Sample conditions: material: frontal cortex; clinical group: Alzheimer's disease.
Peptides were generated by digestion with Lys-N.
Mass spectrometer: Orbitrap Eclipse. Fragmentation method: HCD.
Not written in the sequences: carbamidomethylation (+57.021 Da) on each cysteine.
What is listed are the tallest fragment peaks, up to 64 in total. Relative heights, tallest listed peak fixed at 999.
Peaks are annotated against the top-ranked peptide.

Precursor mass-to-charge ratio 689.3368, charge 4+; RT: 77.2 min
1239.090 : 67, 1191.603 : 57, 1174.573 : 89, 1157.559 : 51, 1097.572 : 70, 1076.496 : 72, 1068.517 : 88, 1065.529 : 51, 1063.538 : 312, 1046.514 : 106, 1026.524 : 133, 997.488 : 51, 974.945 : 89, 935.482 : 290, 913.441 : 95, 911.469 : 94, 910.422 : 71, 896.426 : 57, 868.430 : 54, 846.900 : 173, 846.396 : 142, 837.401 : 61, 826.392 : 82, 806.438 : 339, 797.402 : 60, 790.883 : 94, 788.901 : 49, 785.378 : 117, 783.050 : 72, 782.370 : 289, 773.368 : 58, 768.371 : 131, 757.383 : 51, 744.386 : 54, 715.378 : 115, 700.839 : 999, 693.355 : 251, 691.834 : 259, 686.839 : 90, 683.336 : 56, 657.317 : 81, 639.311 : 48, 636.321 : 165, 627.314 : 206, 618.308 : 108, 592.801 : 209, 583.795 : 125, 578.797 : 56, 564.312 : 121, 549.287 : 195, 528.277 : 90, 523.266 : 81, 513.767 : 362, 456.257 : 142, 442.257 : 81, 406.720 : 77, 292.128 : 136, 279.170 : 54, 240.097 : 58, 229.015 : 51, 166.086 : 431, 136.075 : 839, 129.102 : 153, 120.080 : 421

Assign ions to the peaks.
166.086 = y1, 279.170 = y2, 564.312 = y4, 693.355 = y5, 806.438 = y6, 935.482 = y7, 1063.538 = y8, 1191.603 = y9, 657.317 = y23^4+, 715.378 = b7, 406.720 = b8^2+, 456.257 = b9^2+, 1026.524 = b10, 513.767 = b10^2+, 1097.572 = b11, 549.287 = b11^2+, 592.801 = b12^2+, 636.321 = b13^2+, 700.839 = b14^2+, 782.370 = b15^2+, 846.396 = b16^2+, 910.422 = b17^2+, 974.945 = b18^2+, 783.050 = b21^3+, 1046.514 = y8-NH3, 523.266 = y8-H2O^2+, 1174.573 = y9-NH3, 583.795 = b12-H2O^2+, 627.314 = b13-H2O^2+, 691.834 = b14-H2O^2+, 773.368 = b15-H2O^2+, 837.401 = b16-H2O^2+, 292.128 = internal YQ, 528.277 = internal ELER, 120.080 = imm. F, 136.075 = imm. Y, 846.900 = b16^2+ 13C

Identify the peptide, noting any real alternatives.
KRQTSGGPVDASSEYQQELERELF
Match probability: 0.99